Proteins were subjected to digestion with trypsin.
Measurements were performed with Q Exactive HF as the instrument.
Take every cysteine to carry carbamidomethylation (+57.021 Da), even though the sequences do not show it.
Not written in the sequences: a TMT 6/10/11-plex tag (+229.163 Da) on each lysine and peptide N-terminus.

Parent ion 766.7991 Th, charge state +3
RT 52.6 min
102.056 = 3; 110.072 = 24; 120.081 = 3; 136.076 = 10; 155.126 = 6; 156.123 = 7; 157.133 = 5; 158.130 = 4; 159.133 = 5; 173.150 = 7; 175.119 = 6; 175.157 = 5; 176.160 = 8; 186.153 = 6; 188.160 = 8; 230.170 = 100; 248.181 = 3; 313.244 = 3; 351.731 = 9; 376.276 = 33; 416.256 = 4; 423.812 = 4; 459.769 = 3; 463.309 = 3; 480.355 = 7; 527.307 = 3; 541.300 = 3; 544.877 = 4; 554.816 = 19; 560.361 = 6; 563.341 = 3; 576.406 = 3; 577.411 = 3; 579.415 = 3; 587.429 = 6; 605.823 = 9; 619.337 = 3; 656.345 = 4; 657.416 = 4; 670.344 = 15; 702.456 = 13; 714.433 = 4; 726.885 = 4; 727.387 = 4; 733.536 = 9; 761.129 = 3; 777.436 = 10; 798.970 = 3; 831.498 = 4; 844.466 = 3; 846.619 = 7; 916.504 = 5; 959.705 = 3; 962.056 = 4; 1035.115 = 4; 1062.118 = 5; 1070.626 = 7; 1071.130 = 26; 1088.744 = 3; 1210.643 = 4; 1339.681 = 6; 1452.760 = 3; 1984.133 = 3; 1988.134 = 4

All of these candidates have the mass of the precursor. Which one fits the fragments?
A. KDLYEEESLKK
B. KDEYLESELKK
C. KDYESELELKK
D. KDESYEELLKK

Option D. The matched b and y ions number 11 for A, 13 for B, 16 for C and 23 for D.

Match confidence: 0.99
Fragment annotation: y1 +K (376.276), y2 +K (733.536), y3 +L (846.619), y3^2 (423.812), y4 +L (959.705), y4^2 (480.355), y5 +E (1088.744), y5^2 (544.877), y9^2 (798.970), b1 +K (587.429), b2 +D (702.456), b2^2 (351.731), b3 +E (831.498), b3^2 (416.256), b4^2 +S (459.769), b5^2 +Y (541.300), b6 +E (1210.643), b6^2 (605.823), b7 +E (1339.681), b7^2 (670.344), b8 +L (1452.760), b8^2 (726.885), b10^2 +LK (962.056), immonium E (102.056), immonium Y (136.076), intact tag (230.170), b8^2 isotope (727.387)